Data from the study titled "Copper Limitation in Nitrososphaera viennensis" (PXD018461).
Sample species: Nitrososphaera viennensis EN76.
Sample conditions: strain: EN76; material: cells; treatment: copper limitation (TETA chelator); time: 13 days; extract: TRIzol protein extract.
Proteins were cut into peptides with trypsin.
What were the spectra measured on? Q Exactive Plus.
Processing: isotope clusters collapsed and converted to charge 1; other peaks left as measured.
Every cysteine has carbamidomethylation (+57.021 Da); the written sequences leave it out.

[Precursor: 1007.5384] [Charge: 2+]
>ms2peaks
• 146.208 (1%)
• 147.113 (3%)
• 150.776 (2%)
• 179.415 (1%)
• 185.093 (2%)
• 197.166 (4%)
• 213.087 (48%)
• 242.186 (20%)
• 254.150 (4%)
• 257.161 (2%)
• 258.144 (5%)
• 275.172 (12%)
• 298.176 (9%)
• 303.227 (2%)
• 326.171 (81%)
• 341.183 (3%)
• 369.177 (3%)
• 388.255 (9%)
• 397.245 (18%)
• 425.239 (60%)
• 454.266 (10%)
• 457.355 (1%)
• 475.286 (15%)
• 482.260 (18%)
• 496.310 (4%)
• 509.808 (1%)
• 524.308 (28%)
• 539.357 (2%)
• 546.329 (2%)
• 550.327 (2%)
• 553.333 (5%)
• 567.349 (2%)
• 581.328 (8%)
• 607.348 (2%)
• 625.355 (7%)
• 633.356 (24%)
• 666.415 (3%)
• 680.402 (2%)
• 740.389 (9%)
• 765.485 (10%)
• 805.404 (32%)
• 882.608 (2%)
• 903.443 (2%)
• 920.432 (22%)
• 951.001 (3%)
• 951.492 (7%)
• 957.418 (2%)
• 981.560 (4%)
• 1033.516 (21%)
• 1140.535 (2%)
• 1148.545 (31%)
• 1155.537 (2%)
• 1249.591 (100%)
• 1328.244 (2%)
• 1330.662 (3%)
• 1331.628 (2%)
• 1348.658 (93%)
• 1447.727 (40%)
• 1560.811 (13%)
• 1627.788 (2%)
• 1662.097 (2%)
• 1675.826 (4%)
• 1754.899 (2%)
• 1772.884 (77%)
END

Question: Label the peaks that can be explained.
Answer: 147.11 is y1, 185.09 is internal PD-CO, 213.09 is internal PD, 242.19 is b2, 257.16 is y2-H2O, 258.14 is y2-NH3, 275.17 is y2, 326.17 is internal PDI, 341.18 is internal KPD, 388.26 is y3, 425.24 is internal PDIV, 454.27 is b4, 475.29 is y4, 524.31 is internal PDIVV, 539.36 is a5, 546.33 is y5, 550.33 is b5-NH3, 567.35 is b5, 625.36 is internal PDIVVT, 633.36 is y6, 666.42 is b6, 765.49 is b7, 805.40 is y8, 920.43 is y9, 951.00 is y18++, 981.56 is b9, 1033.52 is y10, 1148.55 is y11, 1249.59 is y12, 1331.63 is y13-NH3, 1348.66 is y13, 1447.73 is y14, 1560.81 is y15, 1675.83 is y16, 1772.88 is y17

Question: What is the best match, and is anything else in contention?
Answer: IKPDIVVTDLDGDSASLQK
Confidence in the match: 99%

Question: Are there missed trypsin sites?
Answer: Zero.

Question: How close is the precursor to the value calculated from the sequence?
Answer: The error is -0.4 ppm, given a calculated m/z of 1007.5388.

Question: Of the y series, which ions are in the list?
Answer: y1, y2, y3, y4, y5, y6, y8, y9, y10, y11, y12, y13, y14, y15, y16, y17 and y18.